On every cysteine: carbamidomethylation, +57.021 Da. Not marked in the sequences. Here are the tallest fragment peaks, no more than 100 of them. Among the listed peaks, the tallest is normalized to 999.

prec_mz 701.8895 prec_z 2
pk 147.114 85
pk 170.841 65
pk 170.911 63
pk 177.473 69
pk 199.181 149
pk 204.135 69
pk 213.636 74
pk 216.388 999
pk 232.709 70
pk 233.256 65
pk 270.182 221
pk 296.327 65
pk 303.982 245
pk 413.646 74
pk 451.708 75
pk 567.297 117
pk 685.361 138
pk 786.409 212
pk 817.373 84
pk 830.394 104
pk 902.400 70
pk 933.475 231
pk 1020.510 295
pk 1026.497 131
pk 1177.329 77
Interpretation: VGLLSFTGSTHVGK
P(correct): 99%
Could also be: none
PTMs: none; Elemental formula: C63H103N17O19; Calculated monoisotopic mass: 1401.7616 Da; Mass error: +2.0 ppm; Intensity explained: 36%; Protein's organism: Danio rerio; Measured neutral mass: 1401.764 Da
Labelled peaks: 1020.510 y10+, 933.475 y9+, 270.182 b3+, 786.409 y8+, 685.361 y7+, 567.297 y11++, 147.114 y1+, 204.135 y2+

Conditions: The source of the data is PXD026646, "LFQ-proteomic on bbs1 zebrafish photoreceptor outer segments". Taxonomy: Danio rerio. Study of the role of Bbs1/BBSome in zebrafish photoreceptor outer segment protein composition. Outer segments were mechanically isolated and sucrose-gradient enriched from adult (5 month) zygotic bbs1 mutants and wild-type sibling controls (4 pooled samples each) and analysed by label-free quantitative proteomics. Conditions of this sample: material: photoreceptor outer segments (retina); genotype: wild type sibling; time: adult, 5 months; extract: sucrose gradient enriched outer segments. Enzyme used for proteolysis: trypsin. The measurements used Q Exactive HF as the mass spectrometer and HCD for fragmentation.